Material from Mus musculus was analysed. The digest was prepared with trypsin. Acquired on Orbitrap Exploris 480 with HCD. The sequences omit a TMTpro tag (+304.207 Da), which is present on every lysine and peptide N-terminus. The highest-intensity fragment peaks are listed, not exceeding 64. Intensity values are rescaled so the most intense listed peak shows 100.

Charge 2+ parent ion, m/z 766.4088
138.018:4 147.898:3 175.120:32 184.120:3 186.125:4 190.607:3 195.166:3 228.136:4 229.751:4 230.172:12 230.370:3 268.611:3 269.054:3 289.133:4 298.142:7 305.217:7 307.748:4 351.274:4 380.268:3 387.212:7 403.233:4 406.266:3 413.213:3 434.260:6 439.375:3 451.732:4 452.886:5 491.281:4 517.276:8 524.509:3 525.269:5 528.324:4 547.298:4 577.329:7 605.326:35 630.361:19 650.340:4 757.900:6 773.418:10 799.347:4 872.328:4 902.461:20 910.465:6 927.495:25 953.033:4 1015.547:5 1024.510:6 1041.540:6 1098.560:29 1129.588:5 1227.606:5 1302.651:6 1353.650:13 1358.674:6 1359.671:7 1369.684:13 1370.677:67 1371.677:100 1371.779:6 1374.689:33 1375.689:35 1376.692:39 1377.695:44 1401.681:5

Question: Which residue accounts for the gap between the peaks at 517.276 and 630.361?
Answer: The observed gap, 113.085, agrees with the residue mass of leucine or isoleucine (L/I), 113.084.

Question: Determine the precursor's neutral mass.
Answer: 1530.803 Da; that is (m/z − 1.00728) times 2.

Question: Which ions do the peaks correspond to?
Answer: 605.326 [b3] | 175.120 [y1] | 1098.560 [y10] | 927.495 [y8] | 902.461 [b6] | 630.361 [y5] | 773.418 [b5] | 517.276 [y4] | 298.142 [internal PAE] | 305.217 [tag ion] | 577.329 [a3] | 1024.510 [y9-17] | 434.260 [b1] | 910.465 [y8-17] | 1041.540 [y9] | 757.900 [precursor-17^2] | 1129.588 [b8] | 525.269 [internal PAEIN] | 1015.547 [b7] | 403.233 [y3] | 491.281 [b2] | 406.266 [a1]

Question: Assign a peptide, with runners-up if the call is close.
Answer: EGNPAEINVER (prob. 99%)

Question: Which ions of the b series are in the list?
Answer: b1, b2, b3, b5, b6, b7 and b8.

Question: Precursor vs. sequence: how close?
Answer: Since the calculated m/z is 766.4054, the error works out to +4.4 ppm.

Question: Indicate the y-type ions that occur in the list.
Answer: y1, y3, y4, y5, y8, y9 and y10.

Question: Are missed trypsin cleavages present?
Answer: Zero missed sites.